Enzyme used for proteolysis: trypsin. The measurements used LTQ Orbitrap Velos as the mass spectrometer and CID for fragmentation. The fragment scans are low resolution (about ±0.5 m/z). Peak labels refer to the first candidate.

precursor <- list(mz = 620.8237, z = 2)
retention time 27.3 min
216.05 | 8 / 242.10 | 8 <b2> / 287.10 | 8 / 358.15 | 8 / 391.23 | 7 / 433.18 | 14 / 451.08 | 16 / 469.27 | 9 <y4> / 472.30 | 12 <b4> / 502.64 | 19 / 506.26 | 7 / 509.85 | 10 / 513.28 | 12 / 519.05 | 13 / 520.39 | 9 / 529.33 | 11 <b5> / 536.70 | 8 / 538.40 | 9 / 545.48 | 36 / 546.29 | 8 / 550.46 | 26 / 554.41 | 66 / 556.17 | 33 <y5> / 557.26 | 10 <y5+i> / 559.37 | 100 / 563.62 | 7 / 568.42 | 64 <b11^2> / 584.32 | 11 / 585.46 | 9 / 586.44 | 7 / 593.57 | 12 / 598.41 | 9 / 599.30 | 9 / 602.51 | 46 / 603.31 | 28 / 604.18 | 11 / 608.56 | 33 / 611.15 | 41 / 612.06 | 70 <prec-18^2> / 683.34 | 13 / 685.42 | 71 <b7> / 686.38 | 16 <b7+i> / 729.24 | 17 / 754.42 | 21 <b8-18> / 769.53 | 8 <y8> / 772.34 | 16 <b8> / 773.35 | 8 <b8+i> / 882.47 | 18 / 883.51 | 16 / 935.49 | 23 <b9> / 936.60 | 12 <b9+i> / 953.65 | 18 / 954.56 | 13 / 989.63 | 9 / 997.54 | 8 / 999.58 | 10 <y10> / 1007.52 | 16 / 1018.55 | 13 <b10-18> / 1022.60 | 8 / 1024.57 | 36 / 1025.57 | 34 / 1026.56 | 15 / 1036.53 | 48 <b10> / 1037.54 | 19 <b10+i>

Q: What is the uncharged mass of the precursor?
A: 1239.633 Da, found by subtracting 1.00728 from the m/z and multiplying the difference by 2.

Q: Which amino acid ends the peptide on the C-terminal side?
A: Serine, symbol S.

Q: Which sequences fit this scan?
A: LKETGGVSYTVS
How sure: 0.99

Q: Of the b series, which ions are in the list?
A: b2, b4, b5, b7, b8, b9, b10 and b11.

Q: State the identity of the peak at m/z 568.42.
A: For m/z 568.42, the assignment is b11^2: the first 11 residues (LKETGGVSYTV), charge 2+.

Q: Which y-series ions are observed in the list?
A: y4, y5, y8 and y10.

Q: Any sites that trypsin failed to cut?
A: Uncut after K2; total 1.